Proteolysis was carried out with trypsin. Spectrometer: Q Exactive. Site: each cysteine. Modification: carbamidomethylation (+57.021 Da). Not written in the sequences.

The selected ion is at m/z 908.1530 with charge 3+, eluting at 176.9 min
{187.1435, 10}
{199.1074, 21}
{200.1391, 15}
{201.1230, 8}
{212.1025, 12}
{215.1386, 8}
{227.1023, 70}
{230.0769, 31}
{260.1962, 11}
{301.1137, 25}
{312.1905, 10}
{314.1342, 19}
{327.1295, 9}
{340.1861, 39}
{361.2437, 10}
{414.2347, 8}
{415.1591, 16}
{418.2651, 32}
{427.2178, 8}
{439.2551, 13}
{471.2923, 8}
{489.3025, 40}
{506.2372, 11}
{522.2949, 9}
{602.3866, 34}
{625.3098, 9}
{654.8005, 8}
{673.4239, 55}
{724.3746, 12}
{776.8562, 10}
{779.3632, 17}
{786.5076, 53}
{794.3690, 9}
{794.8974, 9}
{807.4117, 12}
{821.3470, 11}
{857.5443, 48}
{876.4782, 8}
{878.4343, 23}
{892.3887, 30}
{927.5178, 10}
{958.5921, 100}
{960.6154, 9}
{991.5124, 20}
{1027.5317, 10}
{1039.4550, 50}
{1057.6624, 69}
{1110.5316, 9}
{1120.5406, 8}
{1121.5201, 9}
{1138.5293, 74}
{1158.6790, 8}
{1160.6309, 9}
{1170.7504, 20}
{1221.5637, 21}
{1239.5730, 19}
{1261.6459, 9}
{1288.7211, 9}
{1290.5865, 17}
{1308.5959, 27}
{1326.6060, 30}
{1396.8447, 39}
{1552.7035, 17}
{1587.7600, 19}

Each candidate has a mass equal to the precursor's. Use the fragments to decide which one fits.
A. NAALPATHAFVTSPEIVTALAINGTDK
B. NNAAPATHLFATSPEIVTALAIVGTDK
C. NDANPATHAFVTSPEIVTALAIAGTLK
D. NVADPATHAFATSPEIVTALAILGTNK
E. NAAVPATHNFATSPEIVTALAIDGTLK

The answer is C, NDANPATHAFVTSPEIVTALAIAGTLK.

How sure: high
Peak annotations: 187.1435 is int. TL-CO | 199.1074 is int. PE-CO | 201.1230 is y4-NH3²⁺ | 212.1025 is int. NP | 215.1386 is int. TL | 227.1023 is int. PE | 230.0769 is b2 | 260.1962 is y2 | 301.1137 is b3 | 314.1342 is int. SPE | 340.1861 is int. PEI | 361.2437 is y3 | 415.1591 is b4 | 418.2651 is y4 | 427.2178 is int. SPEI | 439.2551 is int. PEIV | 471.2923 is y5-H2O | 489.3025 is y5 | 602.3866 is y6 | 625.3098 is int. PATHAF | 654.8005 is b13-H2O²⁺ | 673.4239 is y7 | 776.8562 is b15²⁺ | 786.5076 is y8 | 821.3470 is b8 | 857.5443 is y9 | 892.3887 is b9 | 958.5921 is y10 | 1039.4550 is b10 | 1057.6624 is y11 | 1110.5316 is a11 | 1138.5293 is b11 | 1170.7504 is y12 | 1221.5637 is b12-H2O | 1239.5730 is b12 | 1308.5959 is b13-H2O | 1326.6060 is b13 | 1396.8447 is y14 | 1552.7035 is b15